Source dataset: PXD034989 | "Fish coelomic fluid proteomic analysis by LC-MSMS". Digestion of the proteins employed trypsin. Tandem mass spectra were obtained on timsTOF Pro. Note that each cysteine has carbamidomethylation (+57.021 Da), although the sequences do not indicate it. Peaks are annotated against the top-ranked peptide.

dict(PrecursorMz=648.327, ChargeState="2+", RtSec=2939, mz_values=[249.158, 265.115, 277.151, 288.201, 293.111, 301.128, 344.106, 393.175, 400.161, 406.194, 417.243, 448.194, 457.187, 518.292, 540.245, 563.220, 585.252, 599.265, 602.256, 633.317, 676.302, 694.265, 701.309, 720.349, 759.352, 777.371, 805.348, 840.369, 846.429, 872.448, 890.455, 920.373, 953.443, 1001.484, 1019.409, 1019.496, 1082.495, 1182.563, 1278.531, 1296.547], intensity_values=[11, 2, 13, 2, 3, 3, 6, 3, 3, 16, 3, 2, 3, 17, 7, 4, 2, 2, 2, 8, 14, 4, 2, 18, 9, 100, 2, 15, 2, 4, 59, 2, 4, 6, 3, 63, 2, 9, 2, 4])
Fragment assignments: y2 at 288.201 | y3 at 417.243 | y4 at 518.292 | y5 at 633.317 | y6 at 720.349 | y7 at 777.371 | y8 at 890.455 | y9 at 1019.496 | y10 at 1182.563 | b2 at 277.151 | b3 at 406.194 | y7-H2O at 759.352 | y8-H2O at 872.448 | y9-H2O at 1001.484 | a2 at 249.158 | int YE-CO at 265.115 | int YE at 293.111
Best candidate: LYELGSDTELR, 99%
Modified residues: none; Elemental formula: C56H90N14O21; Matched intensity: 79%; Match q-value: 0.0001; Measured neutral mass: 1294.639 Da